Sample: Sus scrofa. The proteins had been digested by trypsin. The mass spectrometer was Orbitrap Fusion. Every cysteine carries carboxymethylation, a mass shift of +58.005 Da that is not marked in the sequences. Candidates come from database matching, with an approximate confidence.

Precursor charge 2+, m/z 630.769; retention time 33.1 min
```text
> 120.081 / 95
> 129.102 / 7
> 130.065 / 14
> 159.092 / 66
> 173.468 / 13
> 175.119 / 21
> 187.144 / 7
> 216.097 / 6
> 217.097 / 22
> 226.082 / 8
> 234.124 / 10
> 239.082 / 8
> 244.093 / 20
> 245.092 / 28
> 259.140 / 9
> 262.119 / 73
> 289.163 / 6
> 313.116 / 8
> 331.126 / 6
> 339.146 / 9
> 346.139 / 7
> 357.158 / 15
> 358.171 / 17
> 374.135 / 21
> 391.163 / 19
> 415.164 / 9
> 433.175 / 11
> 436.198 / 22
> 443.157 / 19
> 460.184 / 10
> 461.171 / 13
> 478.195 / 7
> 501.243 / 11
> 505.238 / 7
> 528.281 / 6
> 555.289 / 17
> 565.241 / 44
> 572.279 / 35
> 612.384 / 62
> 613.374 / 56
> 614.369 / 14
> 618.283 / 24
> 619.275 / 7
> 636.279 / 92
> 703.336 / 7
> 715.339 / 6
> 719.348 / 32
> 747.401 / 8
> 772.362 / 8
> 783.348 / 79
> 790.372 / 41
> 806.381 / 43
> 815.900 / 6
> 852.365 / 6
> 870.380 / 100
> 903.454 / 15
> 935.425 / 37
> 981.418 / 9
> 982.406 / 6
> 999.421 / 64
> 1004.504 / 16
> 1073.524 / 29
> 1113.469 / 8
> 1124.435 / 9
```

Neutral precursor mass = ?
Using (m/z − 1.00728) × 2, the mass is 1259.523 Da.

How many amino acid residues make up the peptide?
Residues: 10.

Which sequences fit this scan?
* FNESFAEM[Oxidation]NR | 99%

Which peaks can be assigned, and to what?
175.119: y1 | 289.163: y2 | 436.198: y3 | 565.241: y4 | 636.279: y5 | 783.348: y6 | 870.380: y7 | 999.421: y8 | 1113.469: y9 | 262.119: b2 | 391.163: b3 | 478.195: b4 | 501.243: y4-CH4SO | 572.279: y5-CH4SO | 719.348: y6-CH4SO | 806.381: y7-CH4SO | 852.365: y7-H2O | 935.425: y8-CH4SO | 981.418: y8-H2O | 245.092: b2-NH3 | 374.135: b3-NH3 | 460.184: b4-H2O | 461.171: b4-NH3 | 234.124: a2 | 216.097: internal-NE-CO | 226.082: internal-NE-H2O | 244.093: internal-NE | 313.116: internal-NES-H2O | 331.126: internal-NES | 120.081: immonium F

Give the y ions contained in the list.
y1, y2, y3, y4, y5, y6, y7, y8 and y9.

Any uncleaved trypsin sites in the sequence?
Count: 0.

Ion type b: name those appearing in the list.
b2, b3 and b4.

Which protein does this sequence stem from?
Cytochrome c oxidase subunit 4 isoform 1, mitochondrial (COX4I1, Q95283), residues 86 to 95 (other genes whose proteins hold it: 5).